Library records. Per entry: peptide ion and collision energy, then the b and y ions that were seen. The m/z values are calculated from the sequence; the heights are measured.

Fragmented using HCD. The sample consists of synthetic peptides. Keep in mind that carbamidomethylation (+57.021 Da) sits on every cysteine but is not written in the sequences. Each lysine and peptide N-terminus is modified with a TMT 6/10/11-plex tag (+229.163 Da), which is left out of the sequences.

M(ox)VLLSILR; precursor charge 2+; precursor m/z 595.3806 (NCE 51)
175.119 1000 y1
288.203 110 y2
377.206 100 b1
401.287 50 y3
476.274 120 b2
488.319 90 y4
589.358 60 b3
601.403 60 y5
702.442 30 b4
714.487 60 y6
813.556 100 y7

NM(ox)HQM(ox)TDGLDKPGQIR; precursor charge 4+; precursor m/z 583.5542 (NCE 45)
175.119 450 y1
285.672 20 y5++
288.203 70 y2
314.657 80 b3++
344.213 810 b1
378.687 120 b4++
416.262 30 y3
452.204 20 b5++
464.301 1000 y6++
473.283 200 y4
491.249 290 b2
521.814 100 y7++
570.336 600 y5
578.356 50 y8++
606.867 540 y9++
628.307 200 b3
664.380 260 y10++
714.904 140 y11++
927.594 50 y6
1042.621 30 y7
1212.726 20 y9
1327.753 10 y10

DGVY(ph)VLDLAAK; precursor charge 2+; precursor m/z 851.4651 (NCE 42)
345.197 1000 b1
376.276 610 y1
402.219 460 b2
447.313 480 y2
501.287 510 b3
518.350 350 y3
631.434 490 y4
744.317 340 b4
746.461 180 y5
843.385 160 b5
859.545 140 y6
956.469 80 b6
958.613 70 y7
1071.496 320 b7
1184.580 70 b8
1201.643 20 y8
1255.617 30 b9
1357.733 30 y10

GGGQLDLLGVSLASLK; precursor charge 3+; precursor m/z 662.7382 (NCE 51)
287.192 40 b1
344.213 40 b2
376.276 270 y1
401.235 100 b3
489.360 70 y2
529.293 450 b4
576.392 130 y3
642.377 70 b5
647.429 100 y4
757.404 1000 b6
847.545 20 y6
870.488 150 b7
983.572 20 b8
1040.594 30 b9

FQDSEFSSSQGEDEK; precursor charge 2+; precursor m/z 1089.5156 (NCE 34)
376.276 474 y1
377.239 316 b1
505.318 947 y2
620.324 1000 b3
707.356 105 b4
749.388 53 y4
806.409 211 y5
836.399 263 b5
983.467 105 b6
1021.500 105 y7
1070.499 53 b7
1108.532 105 y8
1195.564 105 y9

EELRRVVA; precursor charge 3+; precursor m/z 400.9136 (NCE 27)
189.123 10 y2
357.243 1000 y6++
359.213 70 b1
379.224 50 b4++
421.764 40 y7++
444.293 10 y4
457.274 10 b5++
488.255 410 b2

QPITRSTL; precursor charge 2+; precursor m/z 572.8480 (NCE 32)
132.102 40 y1
233.150 70 y2
320.182 30 y3
358.229 1000 b1
413.261 230 b5++
455.282 10 b2
456.777 90 b6++
476.283 30 y4
507.301 130 b7++
568.366 220 b3
577.330 40 y5
669.413 70 b4
690.414 20 y6
787.467 990 y7

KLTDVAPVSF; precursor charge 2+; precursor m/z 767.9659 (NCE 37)
166.086 62 y1
253.118 123 y2
449.239 108 y4
508.331 462 b5++
520.277 15 y5
543.850 1000 b6++
587.428 108 b1
592.376 292 b7++
641.910 139 b8++
685.426 46 b9++
700.512 46 b2
801.560 31 b3
916.587 646 b4
1015.655 338 b5
1086.692 400 b6
1282.813 15 b8

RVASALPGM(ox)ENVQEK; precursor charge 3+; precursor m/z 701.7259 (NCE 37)
193.639 20 b1++
317.192 20 y3++
322.208 40 b4++
357.727 220 b5++
376.276 600 y1
386.271 70 b1
414.269 420 b6++
462.795 140 b7++
485.340 20 b2
491.306 450 b8++
505.318 680 y2
556.377 30 b3
564.823 190 b9++
629.345 160 b10++
633.377 1000 y3
638.824 110 y9++
686.366 230 b11++
714.446 390 b5
732.445 310 y4
735.900 50 b12++
827.530 740 b6
846.488 210 y5
975.531 110 y6
981.604 130 b8
1128.640 20 b9
1179.588 20 y8
1257.682 10 b10
1276.641 20 y9
1371.725 10 b11

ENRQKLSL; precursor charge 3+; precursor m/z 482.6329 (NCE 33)
132.102 105 y1
219.134 316 y2
315.182 368 b3++
359.213 579 b1
379.211 53 b4++
473.256 105 b2
487.321 105 y6++
544.343 1000 y7++
629.357 53 b3
689.476 53 y4
817.534 53 y5

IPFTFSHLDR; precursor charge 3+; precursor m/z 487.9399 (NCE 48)
175.119 330 y1
270.648 70 y4++
290.146 70 y2
314.164 10 y5++
343.254 1000 b1
403.230 150 y3
440.307 80 b2
540.289 70 y4
587.375 130 b3
627.321 90 y5
688.423 40 b4
774.389 30 y6
875.437 20 y7